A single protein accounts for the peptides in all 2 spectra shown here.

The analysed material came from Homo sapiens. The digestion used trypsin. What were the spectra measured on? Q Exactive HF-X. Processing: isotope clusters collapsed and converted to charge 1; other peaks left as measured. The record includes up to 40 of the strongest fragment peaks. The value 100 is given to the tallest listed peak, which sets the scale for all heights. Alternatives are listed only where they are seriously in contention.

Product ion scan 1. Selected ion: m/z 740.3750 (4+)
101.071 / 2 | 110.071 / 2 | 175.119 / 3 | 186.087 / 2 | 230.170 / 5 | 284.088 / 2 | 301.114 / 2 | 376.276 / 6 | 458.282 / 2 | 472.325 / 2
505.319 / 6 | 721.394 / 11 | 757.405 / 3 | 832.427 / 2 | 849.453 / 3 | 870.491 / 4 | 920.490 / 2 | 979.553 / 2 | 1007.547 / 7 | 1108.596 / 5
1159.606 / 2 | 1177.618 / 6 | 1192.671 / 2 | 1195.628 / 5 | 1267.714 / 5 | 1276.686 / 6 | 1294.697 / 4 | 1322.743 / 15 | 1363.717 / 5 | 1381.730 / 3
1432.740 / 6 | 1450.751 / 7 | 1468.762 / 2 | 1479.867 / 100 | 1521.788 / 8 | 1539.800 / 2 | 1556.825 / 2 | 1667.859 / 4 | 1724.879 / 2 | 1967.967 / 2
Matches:
1. (tmt)-LDQGNLHTSVSSAQGQDAAQSEEK(tmt), probability 99%
Ions assigned:
y1	376.276
y2	505.319
y4	721.394
y5	849.453
y6	920.490
b2	458.282
b5	757.405
b6	870.491
b7	1007.547
b8	1108.596
b9	1195.628
b10	1294.697
b11	1381.730
b12	1468.762
b13	1539.800
b14	1667.859
b15	1724.879
b17	1967.967
y5-NH3	832.427
b9-H2O	1177.618
b10-H2O	1276.686
b11-H2O	1363.717
b12-H2O	1450.751
b13-H2O	1521.788
a7	979.553
int. QG	186.087
int. DQG	301.114
imm. Q	101.071
imm. H	110.071
cleaved tag	230.170

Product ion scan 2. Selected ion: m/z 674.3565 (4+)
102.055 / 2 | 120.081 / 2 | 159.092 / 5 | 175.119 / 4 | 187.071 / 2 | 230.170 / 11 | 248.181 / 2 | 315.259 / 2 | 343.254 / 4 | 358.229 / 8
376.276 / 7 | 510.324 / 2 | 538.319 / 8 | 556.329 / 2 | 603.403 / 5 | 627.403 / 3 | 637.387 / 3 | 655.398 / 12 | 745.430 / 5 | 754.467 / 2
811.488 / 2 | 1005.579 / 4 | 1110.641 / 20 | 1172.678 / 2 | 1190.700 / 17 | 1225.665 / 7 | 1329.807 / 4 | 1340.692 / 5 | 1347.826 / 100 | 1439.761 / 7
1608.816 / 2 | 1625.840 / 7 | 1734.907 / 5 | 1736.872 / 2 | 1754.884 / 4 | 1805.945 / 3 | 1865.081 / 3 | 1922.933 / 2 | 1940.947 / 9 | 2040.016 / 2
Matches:
1. (tmt)-QPTVVGEEWVDDHSRETVILR, probability 99%
Ions assigned:
y1	175.119
y9	1110.641
y10	1225.665
y11	1340.692
y12	1439.761
y13	1625.840
y14	1754.884
y16	1940.947
y17	2040.016
b1	358.229
b3	556.329
b4	655.398
b5	754.467
b6	811.488
y13-NH3	1608.816
y14-H2O	1736.872
y16-H2O	1922.933
b3-H2O	538.319
b4-H2O	637.387
a4	627.403
imm. E	102.055
imm. W	159.092
cleaved tag	230.170

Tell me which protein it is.
Cornulin (CRNN, Q9UBG3).

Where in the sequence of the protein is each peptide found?
QPTVVGEEWVDDHSRETVILR (434-454), LDQGNLHTSVSSAQGQDAAQSEEK (455-478).

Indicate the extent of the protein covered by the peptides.
9% coverage, from 45 of 495 residues.